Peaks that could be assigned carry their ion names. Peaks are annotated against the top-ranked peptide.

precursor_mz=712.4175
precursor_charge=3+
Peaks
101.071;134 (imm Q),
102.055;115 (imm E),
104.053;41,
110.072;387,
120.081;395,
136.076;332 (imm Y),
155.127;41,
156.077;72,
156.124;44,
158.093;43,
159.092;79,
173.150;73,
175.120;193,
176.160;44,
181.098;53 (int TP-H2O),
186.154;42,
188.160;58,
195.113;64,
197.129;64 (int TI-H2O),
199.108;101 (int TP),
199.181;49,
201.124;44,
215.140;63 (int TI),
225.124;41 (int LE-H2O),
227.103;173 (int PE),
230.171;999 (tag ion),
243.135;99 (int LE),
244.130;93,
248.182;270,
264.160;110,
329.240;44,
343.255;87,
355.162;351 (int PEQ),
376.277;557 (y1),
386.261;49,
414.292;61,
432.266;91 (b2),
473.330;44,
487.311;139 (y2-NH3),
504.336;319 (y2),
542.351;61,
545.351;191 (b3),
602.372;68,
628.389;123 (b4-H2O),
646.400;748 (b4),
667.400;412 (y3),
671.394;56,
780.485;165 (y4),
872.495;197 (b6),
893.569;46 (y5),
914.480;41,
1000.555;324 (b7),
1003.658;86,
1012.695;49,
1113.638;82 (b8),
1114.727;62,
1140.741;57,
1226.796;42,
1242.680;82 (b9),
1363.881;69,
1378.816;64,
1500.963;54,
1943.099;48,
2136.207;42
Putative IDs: {"[TMT6plex]-TTITPEQLEILYQK[TMT6plex]": "secure"}
Formula: C92[13C]8H165N19[15N]2O29; Theoretical neutral mass: 2134.2291 Da; Mass error: +0.7 ppm; Matched intensity: 65%; Precursor neutral mass: 2134.231 Da

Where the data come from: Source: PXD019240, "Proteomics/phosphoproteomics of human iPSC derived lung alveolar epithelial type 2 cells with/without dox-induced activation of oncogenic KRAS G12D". Sample origin: Homo sapiens. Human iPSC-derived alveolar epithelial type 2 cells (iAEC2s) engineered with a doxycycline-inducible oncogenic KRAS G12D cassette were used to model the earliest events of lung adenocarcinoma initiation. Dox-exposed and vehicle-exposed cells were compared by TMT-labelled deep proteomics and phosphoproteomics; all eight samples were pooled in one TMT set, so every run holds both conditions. Sample details: strain: iPSC line with NKX2-1 GFP and SFTPC tdTomato reporters; material: iPSC-derived alveolar epithelial type 2 cells; genotype: doxycycline-inducible KRAS G12D in AAVS1; extract: whole proteome; tmt mix: doxycycline vs vehicle. Peptides were produced with trypsin as the protease. Spectra were acquired on Q Exactive HF-X. Fragment peaks have been charge-reduced to 1+ wherever their charge could be determined.